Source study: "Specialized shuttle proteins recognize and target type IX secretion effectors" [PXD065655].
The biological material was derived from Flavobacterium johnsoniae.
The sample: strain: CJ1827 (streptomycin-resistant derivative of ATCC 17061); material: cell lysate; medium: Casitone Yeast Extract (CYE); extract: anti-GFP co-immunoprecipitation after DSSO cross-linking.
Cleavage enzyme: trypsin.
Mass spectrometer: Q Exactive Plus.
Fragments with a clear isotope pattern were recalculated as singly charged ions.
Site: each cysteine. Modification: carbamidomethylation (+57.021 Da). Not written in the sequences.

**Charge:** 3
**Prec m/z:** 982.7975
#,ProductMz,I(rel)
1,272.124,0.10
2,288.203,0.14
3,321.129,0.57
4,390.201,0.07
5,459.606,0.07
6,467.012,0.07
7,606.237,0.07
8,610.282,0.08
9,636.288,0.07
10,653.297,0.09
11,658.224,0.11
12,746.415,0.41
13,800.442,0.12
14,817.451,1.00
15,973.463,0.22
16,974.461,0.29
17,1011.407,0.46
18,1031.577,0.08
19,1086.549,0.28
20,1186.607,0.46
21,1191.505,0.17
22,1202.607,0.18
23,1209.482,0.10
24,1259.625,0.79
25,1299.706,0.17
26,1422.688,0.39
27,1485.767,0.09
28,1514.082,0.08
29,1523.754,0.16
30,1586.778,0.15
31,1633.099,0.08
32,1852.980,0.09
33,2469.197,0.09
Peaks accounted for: 288.203: y2, 746.415: y7, 817.451: y8, 1202.607: y12, 1259.625: y13, 1422.688: y14, 1523.754: y15, 1011.407: b9, 1191.505: b11-H2O
Putative peptide: VGSYNM[+15.9949]DLDPTLTTYGGDNVASNSGILR (good)
Modified residues: oxidation on M6 | Elemental formula: C124H196N34O47S | Calculated mass: 2945.3713 Da | Backbone bonds with an ion: 8 of 27 | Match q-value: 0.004 | Peptide ends: one end was not made by the enzyme | Stretches of unproven order: V1-D9, P10-T13, G17-V20, S22-I26, L27-R28